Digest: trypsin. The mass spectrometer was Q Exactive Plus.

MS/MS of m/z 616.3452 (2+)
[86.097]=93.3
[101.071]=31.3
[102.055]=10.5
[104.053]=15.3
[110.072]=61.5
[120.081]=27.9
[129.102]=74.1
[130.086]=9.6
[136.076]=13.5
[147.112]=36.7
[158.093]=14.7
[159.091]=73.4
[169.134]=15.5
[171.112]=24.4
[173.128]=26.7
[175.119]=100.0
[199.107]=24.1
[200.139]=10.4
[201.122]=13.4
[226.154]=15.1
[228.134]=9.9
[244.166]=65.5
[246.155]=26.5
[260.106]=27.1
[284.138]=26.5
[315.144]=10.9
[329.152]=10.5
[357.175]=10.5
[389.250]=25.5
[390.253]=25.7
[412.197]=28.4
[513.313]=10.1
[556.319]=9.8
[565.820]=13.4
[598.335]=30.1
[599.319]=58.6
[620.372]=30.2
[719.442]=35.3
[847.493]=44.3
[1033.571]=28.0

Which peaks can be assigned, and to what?
101.071 Q immonium
120.081 F immonium
129.102 y1-H2O+
130.086 y1-NH3+
147.112 y1+
159.091 W immonium
171.112 a2+
199.107 b2+
226.154 y2-H2O+
244.166 y2+
412.197 internal-PWQ
565.820 y9++
620.372 y5+
719.442 y6+
847.493 y7+
1033.571 y8+

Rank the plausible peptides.
1) TPWQVTFKPK 99%

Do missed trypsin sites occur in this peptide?
Zero missed sites.

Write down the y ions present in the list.
y1, y2, y5, y6, y7, y8 and y9.

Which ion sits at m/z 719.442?
The peak at m/z 719.442 belongs to y6+, i.e. the last 6 residues (VTFKPK), charge 1+.

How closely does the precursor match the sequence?
The mass error is -0.2 ppm, as the calculated m/z is 616.3453.